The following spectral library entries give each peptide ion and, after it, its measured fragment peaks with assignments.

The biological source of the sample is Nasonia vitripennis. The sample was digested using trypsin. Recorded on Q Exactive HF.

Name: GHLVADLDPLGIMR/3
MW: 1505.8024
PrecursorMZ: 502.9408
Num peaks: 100
104.053 4 immonium M
110.071 24 immonium H
120.081 55
129.102 46
130.065 10
130.086 13
136.075 27
143.118 10
147.112 33
149.045 4
159.091 7
167.055 12
170.060 28
173.128 4
175.119 26 y(1)
183.112 7
183.149 30
185.091 7
185.165 15
187.086 7
187.107 7
187.144 10
195.087 31 b(2)
197.127 7
199.180 4
201.123 22
211.143 14
213.160 10
215.139 11
229.118 17
233.165 9
236.654 4
244.165 9
251.151 12
258.144 8
260.196 23
268.164 4 internal PLG
276.156 8
281.051 4
282.651 10
284.102 11
289.130 7 y(2)-NH3
289.163 7
293.197 3
299.060 33
306.158 7 y(2)
308.171 44 b(3)
343.703 46 y(6)^2
344.974 4
349.183 4
352.123 4
359.028 4
360.153 8
366.177 7
375.223 9
386.139 12
389.238 14
407.238 19 b(4)
415.036 13
417.258 6
419.243 7 y(3)
437.215 12
443.217 4
448.251 19
457.174 11
476.264 100 y(4)
485.294 4
488.305 25
531.324 10
547.318 8
550.296 11
564.296 23
578.275 11
587.372 4
589.349 38 y(5)
593.303 43 b(6)
601.391 24
618.353 9
623.332 4
649.386 4
665.326 8
677.378 8
678.389 20 a(7)
686.400 80 y(6)
688.393 4
691.356 7
702.401 18
706.389 17 b(7)
714.473 7
720.385 14
758.384 4
761.455 7
791.478 20
793.386 16
813.436 6
821.415 26 b(8)
834.433 4
838.422 8
892.522 8
906.463 7
Estimated probability: 99%

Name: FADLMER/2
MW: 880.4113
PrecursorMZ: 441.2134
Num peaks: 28
70.066 4
72.081 6
84.081 2
86.097 12 immonium L/I
120.081 100 immonium F
129.102 4
136.076 7
143.118 2
147.112 2
175.119 12 y(1)
185.165 2
187.144 3
191.118 39 a(2)
200.139 2
201.123 2 internal DL-CO
219.113 16 b(2)
229.118 2 internal DL
249.160 1
251.102 3
287.136 2 y(2)-NH3
304.161 3 y(2)
334.139 8 b(3)
418.176 2 y(3)-NH3
435.201 10 y(3)
435.271 4
548.284 16 y(4)
663.312 29 y(5)
734.351 9 y(6)
Estimated probability: 99%